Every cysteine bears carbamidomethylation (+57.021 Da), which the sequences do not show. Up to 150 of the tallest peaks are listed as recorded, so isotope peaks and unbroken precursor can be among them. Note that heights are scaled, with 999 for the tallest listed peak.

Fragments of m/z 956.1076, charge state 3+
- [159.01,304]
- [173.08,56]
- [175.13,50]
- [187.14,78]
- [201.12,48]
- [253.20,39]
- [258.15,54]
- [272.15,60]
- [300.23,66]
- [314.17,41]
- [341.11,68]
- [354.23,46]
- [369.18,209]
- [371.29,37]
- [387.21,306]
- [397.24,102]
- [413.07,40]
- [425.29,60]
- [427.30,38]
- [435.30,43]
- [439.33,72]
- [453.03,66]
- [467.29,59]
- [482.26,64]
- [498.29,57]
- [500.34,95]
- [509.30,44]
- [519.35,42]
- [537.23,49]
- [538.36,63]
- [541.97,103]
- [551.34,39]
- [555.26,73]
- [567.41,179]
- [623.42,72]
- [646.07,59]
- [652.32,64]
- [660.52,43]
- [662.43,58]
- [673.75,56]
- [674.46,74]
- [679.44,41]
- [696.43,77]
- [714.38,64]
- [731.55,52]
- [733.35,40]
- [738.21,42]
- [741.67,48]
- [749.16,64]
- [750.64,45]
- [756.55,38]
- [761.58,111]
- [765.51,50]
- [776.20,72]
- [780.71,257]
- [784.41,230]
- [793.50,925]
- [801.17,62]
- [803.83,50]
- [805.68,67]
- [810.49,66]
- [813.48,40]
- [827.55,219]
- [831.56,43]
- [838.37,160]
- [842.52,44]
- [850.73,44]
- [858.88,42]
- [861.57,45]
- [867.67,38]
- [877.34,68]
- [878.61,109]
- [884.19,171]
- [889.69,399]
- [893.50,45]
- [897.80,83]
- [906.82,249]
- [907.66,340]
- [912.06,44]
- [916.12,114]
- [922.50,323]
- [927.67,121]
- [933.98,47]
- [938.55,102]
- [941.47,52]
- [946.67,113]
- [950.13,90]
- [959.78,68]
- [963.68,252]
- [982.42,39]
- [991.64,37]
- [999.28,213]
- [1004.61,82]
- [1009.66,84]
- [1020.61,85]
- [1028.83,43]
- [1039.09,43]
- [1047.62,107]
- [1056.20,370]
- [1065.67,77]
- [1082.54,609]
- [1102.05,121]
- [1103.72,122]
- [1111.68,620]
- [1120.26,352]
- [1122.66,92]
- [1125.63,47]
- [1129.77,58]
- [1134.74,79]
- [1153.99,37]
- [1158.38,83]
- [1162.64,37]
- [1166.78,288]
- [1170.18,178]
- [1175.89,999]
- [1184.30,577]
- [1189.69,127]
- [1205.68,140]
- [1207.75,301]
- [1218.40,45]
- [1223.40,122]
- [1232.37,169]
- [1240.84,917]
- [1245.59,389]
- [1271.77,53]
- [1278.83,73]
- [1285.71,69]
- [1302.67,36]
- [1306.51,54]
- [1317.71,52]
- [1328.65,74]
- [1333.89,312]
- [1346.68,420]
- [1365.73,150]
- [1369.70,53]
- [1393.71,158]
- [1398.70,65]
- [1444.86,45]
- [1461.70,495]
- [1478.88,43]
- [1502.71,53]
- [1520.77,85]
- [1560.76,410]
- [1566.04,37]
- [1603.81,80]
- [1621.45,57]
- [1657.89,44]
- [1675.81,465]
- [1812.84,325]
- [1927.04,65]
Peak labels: y6+ at 793.50; y20++ at 1240.84; y8+ at 1082.54; y19++ at 1184.30; y11+ at 1461.70; y13+ at 1675.81; y10+ at 1346.68; y12+ at 1560.76; y21+++ at 889.69; y9+ at 1245.59; y17++ at 1056.20; y18++ at 1120.26; y14+ at 1812.84; y7+ at 922.50; y21++ at 1333.89; b3+ at 387.21; immonium W at 159.01; y12++ at 780.71; y15++ at 963.68; y14++ at 906.82; y20+++ at 827.55; y16++ at 999.28; b3-H2O+ at 369.18; y4+ at 567.41; b15-H2O++ at 884.19; y13++ at 838.37; b20-H2O++ at 1205.68; y8++ at 541.97; y6++ at 397.24; b4+ at 500.34; parent-H2O+++ at 950.13; b13+ at 1520.77; b14-H2O+ at 1603.81; y5+ at 696.43; y10-H2O+ at 1328.65; y3+ at 439.33; a2+ at 173.08; b13-H2O+ at 1502.71; y11++ at 731.55; b8+ at 941.47; y1+ at 175.13; b2+ at 201.12; a7+ at 842.52; y5-NH3+ at 679.44; b6+ at 756.55
Likeliest peptide: EAWLQQNALHDVDTYCEPEKTYR (0.99)
Mass error: -0.6 ppm | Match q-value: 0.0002 | Observed mass: 2865.301 Da | Residues the ladder does not order: E1-A2, T21-Y22

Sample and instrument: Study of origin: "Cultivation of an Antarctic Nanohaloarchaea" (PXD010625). Enzyme: trypsin. The mass spectrometer used for acquisition was Orbitrap Fusion Lumos. Fragment tolerance: 0.5 m/z.